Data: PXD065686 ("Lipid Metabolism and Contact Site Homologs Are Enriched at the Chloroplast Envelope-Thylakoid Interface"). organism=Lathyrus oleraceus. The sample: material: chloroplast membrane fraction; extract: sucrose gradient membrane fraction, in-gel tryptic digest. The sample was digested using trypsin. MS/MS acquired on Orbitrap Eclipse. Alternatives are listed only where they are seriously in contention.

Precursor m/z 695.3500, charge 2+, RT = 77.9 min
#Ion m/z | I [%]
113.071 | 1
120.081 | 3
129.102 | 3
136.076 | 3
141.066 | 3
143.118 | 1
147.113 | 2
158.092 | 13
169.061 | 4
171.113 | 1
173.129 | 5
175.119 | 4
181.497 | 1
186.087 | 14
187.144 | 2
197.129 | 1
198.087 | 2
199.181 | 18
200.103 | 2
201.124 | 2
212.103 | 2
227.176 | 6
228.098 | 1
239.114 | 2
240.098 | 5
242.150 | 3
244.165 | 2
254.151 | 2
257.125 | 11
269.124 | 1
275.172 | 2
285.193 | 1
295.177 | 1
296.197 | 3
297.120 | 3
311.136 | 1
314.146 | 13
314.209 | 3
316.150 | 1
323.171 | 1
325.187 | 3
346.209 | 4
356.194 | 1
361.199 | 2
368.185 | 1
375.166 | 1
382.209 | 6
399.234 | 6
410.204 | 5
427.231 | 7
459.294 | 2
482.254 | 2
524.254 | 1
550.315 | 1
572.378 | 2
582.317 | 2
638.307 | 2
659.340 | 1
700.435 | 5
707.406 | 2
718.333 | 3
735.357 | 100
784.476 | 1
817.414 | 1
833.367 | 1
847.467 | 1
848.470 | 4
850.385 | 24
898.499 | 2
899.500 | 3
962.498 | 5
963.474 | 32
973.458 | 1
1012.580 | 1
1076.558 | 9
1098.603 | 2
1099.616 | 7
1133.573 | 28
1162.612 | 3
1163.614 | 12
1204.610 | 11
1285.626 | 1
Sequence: NAAGLIDPNYWR
ID confidence: 99%
PTMs: none | Chemical formula: C63H92N18O18 | Calculated monoisotopic mass: 1388.6837 Da | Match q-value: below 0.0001 | Species: Pisum sativum
Peak assignments: imm(Y) at 136.076 | GL-28 internal at 143.118 | a2 at 158.092 | b2-17 at 169.061 | GL internal at 171.113 | y1 at 175.119 | b2 at 186.087 | LI-28 internal at 199.181 | AAG internal at 200.103 | PN internal at 212.103 | LI internal at 227.176 | b3-18 at 239.114 | b3-17 at 240.098 | AGL internal at 242.150 | b3 at 257.125 | b4-17 at 297.120 | b4 at 314.146 | y2 at 361.199 | PNY internal at 375.166 | a5 at 399.234 | b5-17 at 410.204 | b5 at 427.231 | y4 at 638.307 | y5-17 at 718.333 | y5 at 735.357 | y6 at 850.385 | y7 at 963.474 | y8 at 1076.558 | y9 at 1133.573 | y10 at 1204.610